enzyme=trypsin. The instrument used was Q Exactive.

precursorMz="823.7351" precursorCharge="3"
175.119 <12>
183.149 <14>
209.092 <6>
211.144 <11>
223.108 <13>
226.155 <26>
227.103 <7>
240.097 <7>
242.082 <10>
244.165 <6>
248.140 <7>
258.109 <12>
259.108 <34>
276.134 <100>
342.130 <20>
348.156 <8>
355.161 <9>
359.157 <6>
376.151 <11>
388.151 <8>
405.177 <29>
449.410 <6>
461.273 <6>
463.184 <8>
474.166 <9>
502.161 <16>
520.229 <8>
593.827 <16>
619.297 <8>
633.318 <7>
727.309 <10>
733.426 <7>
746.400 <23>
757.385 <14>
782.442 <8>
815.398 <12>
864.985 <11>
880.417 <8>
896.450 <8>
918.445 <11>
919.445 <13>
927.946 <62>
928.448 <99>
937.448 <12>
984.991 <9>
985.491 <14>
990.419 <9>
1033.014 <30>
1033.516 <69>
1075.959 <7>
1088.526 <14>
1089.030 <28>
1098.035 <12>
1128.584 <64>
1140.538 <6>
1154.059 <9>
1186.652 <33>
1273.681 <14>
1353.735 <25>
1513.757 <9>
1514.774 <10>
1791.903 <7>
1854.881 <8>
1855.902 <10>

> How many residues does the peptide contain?
21 residues in total.

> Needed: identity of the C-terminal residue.
The residue is arginine (R).

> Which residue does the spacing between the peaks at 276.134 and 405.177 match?
The step is 129.043; glutamate (E) has residue mass 129.043 and matches it.

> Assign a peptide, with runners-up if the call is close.
  FQEPLPEDC(cam)PKPLGDLINAC(cam)R: confident

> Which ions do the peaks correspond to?
175.119 y1, 520.229 y4, 633.318 y5, 746.400 y6, 918.445 y8, 1128.584 y10, 1353.735 y12, 1513.757 y13, 757.385 y13^2, 1854.881 y16, 927.946 y16^2, 1033.014 y18^2, 276.134 b2, 405.177 b3, 1088.526 y19-H2O^2, 1089.030 y19-NH3^2, 259.108 b2-NH3, 388.151 b3-NH3, 248.140 a2, 183.149 internal-PL-CO, 209.092 internal-EP-H2O, 211.144 internal-PL, 226.155 internal-PK, 227.103 internal-EP, 240.097 internal-QE-H2O, 258.109 internal-QE, 342.130 internal-PED, 355.161 internal-QEP, 502.161 internal-PEDC(cam), 727.309 internal-PEDC(cam)PK, 928.448 y16^2 13C, 1033.516 y18^2 13C